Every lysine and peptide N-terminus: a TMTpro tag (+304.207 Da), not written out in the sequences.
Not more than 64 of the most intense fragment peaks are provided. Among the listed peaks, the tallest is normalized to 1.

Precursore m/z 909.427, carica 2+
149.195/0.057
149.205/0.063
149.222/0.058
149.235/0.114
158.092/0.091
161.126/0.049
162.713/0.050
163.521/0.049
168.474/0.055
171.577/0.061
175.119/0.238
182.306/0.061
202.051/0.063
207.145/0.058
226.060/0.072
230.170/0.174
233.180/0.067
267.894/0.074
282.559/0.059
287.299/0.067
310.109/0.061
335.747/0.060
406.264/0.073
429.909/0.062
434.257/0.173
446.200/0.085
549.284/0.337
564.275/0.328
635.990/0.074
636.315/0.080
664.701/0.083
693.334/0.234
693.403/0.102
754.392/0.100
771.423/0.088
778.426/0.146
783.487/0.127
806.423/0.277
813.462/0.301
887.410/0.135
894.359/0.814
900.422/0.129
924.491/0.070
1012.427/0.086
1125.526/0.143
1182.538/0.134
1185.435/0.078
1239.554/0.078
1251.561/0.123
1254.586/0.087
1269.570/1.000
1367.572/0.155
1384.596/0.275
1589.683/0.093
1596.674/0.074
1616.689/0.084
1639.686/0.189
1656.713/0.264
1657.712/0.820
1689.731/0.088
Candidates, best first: {"EDSGITW[+31.9898]ETNSSR": 0.85}
Monoisotopic mass: 1816.8400 Da; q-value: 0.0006; Species: Mus musculus; Neutral mass: 1816.839 Da
What each peak is:
149.195/0.057 = ?
149.205/0.063 = ?
149.222/0.058 = ?
149.235/0.114 = ?
158.092/0.091 = y1-NH3
161.126/0.049 = ?
162.713/0.050 = ?
163.521/0.049 = ?
168.474/0.055 = ?
171.577/0.061 = ?
175.119/0.238 = y1
182.306/0.061 = ?
202.051/0.063 = ?
207.145/0.058 = ?
226.060/0.072 = ?
230.170/0.174 = ?
233.180/0.067 = ?
267.894/0.074 = ?
282.559/0.059 = ?
287.299/0.067 = ?
310.109/0.061 = ?
335.747/0.060 = ?
406.264/0.073 = a1
429.909/0.062 = ?
434.257/0.173 = b1
446.200/0.085 = y4-NH3
549.284/0.337 = b2
564.275/0.328 = y5
635.990/0.074 = ?
636.315/0.080 = b3
664.701/0.083 = ?
693.334/0.234 = b4
693.403/0.102 = ?
754.392/0.100 = ?
771.423/0.088 = ?
778.426/0.146 = a5
783.487/0.127 = ?
806.423/0.277 = b5
813.462/0.301 = ?
887.410/0.135 = ?
894.359/0.814 = y7-NH3
900.422/0.129 = precursor-H2O²⁺
924.491/0.070 = ?
1012.427/0.086 = y8
1125.526/0.143 = b7
1182.538/0.134 = y10
1185.435/0.078 = ?
1239.554/0.078 = ?
1251.561/0.123 = y11-H2O
1254.586/0.087 = b8
1269.570/1.000 = y11
1367.572/0.155 = y12-NH3
1384.596/0.275 = y12
1589.683/0.093 = ?
1596.674/0.074 = ?
1616.689/0.084 = ?
1639.686/0.189 = ?
1656.713/0.264 = ?
1657.712/0.820 = ?
1689.731/0.088 = ?

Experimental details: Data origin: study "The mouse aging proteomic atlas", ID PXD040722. This one is from Mus musculus. Conditions of this sample: strain: C57BL/6J; genotype: wild type; mixed in run: ages 6, 15, 24 and 30 months. The digestion used trypsin. Acquisition instrument: Orbitrap Fusion Lumos.